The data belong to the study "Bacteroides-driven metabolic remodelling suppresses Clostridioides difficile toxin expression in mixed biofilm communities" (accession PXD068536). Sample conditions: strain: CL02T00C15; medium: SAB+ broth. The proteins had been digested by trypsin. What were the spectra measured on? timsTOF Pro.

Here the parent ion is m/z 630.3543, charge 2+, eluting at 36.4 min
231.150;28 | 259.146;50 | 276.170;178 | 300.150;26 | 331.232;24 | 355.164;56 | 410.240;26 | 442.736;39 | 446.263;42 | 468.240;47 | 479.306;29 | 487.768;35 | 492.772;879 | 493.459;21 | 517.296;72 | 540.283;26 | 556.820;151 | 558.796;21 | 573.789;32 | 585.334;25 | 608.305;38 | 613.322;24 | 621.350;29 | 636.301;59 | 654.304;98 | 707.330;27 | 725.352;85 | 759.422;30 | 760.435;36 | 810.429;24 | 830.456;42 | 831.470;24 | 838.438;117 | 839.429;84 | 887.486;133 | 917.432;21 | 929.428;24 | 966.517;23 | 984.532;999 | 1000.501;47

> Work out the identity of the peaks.
m/z 331.23: y3 +AIK
m/z 446.26: y4 +D
m/z 517.30: y5 +A
m/z 759.42: y7 +EL
m/z 830.46: y8 +A
m/z 887.49: y9 +G
m/z 984.53: y10 +P
m/z 492.77: y10(2+)
m/z 556.82: y11(2+) +K
m/z 276.17: b2 +FK
m/z 1000.50: b10
m/z 966.52: y10-18
m/z 259.15: b2-17
m/z 621.35: prec-18(2+)
m/z 468.24: int. PGAEL

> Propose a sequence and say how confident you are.
1. FKPGAELADAIK 99%